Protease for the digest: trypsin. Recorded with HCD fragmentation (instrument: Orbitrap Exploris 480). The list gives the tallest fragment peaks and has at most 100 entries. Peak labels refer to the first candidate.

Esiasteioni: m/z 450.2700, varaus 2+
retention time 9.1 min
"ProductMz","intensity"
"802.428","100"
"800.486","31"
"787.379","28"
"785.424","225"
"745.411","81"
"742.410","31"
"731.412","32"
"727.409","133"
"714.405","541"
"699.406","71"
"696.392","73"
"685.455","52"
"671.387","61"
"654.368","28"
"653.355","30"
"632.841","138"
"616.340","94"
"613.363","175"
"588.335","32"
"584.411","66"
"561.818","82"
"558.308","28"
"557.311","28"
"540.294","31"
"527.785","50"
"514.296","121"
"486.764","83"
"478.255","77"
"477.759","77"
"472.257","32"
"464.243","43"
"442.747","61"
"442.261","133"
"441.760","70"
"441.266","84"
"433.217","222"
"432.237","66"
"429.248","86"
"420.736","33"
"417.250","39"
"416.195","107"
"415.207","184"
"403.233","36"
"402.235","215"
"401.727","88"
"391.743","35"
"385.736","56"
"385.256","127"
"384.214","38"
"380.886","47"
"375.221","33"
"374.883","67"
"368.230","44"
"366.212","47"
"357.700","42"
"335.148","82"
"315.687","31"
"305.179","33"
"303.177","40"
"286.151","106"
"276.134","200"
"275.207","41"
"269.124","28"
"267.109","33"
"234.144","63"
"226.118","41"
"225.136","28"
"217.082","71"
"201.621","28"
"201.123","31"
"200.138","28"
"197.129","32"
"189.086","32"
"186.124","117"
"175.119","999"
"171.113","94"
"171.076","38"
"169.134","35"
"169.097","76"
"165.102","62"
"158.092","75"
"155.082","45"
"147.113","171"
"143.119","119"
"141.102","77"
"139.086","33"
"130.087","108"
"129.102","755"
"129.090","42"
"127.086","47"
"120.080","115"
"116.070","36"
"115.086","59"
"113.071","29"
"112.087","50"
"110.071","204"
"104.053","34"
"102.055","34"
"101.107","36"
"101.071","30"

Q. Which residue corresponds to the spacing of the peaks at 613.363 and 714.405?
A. The interval measures 101.042 and matches threonine (T), residue mass 101.048.

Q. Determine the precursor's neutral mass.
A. 898.525 Da. Working: subtract the proton mass 1.00728 from the m/z, then multiply by 2.

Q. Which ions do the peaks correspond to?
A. 175.119 y1+ | 714.405 y6+ | 613.363 y5+ | 385.256 y3+ | 514.296 y4+ | 186.124 b2+ | 441.266 p-H2O++ | 169.097 b2-NH3+ | 158.092 y1-NH3+ | 696.392 y6-H2O+ | 441.760 p-NH3++ | 112.087 immonium R-NH3 | 368.230 b4-H2O+ | 101.107 immonium K | 102.055 immonium E

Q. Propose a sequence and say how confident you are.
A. {"GKTVEPLR": "98%"}

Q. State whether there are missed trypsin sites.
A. Yes, 1; the enzyme did not cut after K2.

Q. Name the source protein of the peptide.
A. DNA gyrase subunit B (gyrB, B2URM5), residues 163 to 170.

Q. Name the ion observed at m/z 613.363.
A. The ion at m/z 613.363 is y5+, corresponding to the last 5 residues (VEPLR), charge 1+.